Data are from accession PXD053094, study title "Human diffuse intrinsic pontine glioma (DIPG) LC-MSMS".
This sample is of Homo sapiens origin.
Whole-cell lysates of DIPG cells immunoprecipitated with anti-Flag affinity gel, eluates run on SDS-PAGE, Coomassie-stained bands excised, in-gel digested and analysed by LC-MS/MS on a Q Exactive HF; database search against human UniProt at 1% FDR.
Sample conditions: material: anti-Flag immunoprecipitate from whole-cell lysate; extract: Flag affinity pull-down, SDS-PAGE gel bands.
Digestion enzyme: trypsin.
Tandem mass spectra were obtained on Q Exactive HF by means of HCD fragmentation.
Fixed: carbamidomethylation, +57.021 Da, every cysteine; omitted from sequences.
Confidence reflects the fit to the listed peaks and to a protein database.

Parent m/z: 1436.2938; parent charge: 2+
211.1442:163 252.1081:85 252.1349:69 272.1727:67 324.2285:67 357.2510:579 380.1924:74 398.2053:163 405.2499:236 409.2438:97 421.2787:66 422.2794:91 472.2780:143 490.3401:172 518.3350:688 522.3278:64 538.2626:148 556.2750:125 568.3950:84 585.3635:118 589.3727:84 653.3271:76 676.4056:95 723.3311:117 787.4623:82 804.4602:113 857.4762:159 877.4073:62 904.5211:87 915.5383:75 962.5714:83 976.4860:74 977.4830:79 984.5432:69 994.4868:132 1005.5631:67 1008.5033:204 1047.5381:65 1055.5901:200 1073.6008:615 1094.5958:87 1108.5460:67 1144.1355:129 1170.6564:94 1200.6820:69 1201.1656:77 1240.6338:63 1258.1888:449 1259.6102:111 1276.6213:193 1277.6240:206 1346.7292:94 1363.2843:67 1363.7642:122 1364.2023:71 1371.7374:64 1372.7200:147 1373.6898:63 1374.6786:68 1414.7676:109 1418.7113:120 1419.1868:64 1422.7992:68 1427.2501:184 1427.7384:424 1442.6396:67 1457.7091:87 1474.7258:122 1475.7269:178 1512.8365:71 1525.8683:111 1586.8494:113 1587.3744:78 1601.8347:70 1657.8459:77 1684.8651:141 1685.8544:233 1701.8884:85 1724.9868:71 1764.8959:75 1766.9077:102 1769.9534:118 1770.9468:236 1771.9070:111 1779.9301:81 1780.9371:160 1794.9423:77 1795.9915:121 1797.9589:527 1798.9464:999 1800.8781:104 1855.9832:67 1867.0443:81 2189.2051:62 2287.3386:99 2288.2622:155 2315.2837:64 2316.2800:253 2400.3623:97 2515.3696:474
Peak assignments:
ion	m/z
y3	357.2510
y4	472.2780
y5	585.3635
y8	904.5211
y9	1005.5631
y13	1346.7292
b5	568.3950
b11	1170.6564
b14	1525.8683
b16	1724.9868
b17	1795.9915
b18	1867.0443
b19²⁺	984.5432
b21²⁺	1094.5958
b22²⁺	1144.1355
b23	2400.3623
b23²⁺	1200.6820
b24	2515.3696
b24²⁺	1258.1888
y26-NH3²⁺	1363.7642
First choice: KGIIRPGTAFELLEAQAATGYVIDPIK
Chance of being right: 0.90
Monoisotopic mass: 2870.5906 Da
Bonds covered: 11 of 26
Protein: Plectin (PLEC, Q15149)
Residues: 4092-4118
Measured neutral mass: 2870.573 Da
Residues whose order the peaks leave open: K1-R5, P6-E11, L12-E14, A15-Q16, G20-Y21, P25-K27